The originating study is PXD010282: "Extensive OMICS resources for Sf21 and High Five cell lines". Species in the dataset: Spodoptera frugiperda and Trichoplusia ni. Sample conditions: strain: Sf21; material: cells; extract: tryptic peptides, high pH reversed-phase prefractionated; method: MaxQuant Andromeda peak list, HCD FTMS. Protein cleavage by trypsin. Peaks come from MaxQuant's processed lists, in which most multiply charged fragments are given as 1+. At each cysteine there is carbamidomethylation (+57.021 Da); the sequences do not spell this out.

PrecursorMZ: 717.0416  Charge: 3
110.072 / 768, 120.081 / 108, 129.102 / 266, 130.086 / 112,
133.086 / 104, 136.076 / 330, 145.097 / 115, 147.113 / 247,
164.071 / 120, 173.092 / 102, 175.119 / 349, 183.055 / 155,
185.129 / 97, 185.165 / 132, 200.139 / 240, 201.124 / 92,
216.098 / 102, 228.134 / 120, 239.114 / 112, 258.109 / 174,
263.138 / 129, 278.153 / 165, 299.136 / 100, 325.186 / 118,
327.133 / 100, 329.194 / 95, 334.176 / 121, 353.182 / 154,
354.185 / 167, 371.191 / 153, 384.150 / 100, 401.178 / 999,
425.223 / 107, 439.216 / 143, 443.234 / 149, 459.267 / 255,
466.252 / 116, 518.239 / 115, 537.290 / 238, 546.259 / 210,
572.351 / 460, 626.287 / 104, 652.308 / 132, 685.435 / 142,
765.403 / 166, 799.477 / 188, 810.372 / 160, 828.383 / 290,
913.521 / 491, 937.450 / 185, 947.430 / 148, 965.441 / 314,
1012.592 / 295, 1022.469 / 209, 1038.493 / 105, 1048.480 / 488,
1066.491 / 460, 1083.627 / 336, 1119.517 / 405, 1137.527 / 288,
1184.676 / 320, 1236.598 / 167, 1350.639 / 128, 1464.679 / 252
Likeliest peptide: REDPQTTHTAVNNILAAAAR - secure, 99%
Molecular formula: C89H149N31O31
Calculated mass: 2148.1036 Da
Error: -0.3 ppm
Intensity explained: 65%
Bonds covered: 12 of 19
Precursor neutral mass: 2148.103 Da
Peak identities: 110.072 imm H; 145.097 int. TA-CO; 173.092 int. TA; 175.119 y1; 185.129 int. LA; 200.139 int. NI-CO; 228.134 int. NI; 239.114 int. TH; 384.150 b3-NH3; 401.178 b3; 459.267 y5; 572.351 y6; 626.287 b5; 685.435 y7; 799.477 y8; 810.372 b7-H2O; 828.383 b7; 913.521 y9; 937.450 a8; 947.430 b8-H2O; 965.441 b8; 1012.592 y10; 1038.493 a9; 1048.480 b9-H2O; 1066.491 b9; 1083.627 y11; 1119.517 b10-H2O; 1137.527 b10; 1184.676 y12; 1236.598 b11; 1350.639 b12; 1464.679 b13